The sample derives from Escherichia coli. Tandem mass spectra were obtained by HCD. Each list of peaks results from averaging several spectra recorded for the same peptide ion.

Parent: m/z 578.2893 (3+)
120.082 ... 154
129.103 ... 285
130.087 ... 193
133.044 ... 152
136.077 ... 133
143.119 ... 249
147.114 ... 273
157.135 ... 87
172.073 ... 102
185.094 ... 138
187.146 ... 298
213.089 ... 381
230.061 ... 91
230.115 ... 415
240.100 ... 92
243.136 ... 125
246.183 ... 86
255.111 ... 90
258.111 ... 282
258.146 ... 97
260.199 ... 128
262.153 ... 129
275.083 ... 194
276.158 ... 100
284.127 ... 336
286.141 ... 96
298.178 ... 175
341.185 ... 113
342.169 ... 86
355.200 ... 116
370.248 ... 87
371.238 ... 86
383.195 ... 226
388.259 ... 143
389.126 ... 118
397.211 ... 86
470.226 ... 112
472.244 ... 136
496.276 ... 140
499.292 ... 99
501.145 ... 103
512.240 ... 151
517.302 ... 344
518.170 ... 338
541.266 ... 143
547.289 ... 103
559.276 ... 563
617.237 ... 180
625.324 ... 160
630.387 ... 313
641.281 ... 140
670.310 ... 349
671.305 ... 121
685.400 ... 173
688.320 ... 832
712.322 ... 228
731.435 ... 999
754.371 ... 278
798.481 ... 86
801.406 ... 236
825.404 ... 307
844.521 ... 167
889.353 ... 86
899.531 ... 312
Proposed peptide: C[Carbamidomethyl]NNEVGNTLTLEQLK
Probability: 99%
Alternative assignments: n/a
Modifications: carbamidomethylation on C1
Formula: C71H121N21O27S
Explained intensity: 34%
Residues the ladder does not order: C1-N2, G6-T8
Annotation: 147.114: y1, 260.199: y2, 388.259: y3, 517.302: y4, 630.387: y5, 731.435: y6, 844.521: y7, 275.083: b2, 389.126: b3, 518.170: b4, 617.237: b5, 889.353: b8, 129.103: y1-H2O, 130.087: y1-NH3, 370.248: y3-H2O, 499.292: y4-H2O, 501.145: b4-NH3, 133.044: a1, 286.141: int EVG, 472.244: int TLEQ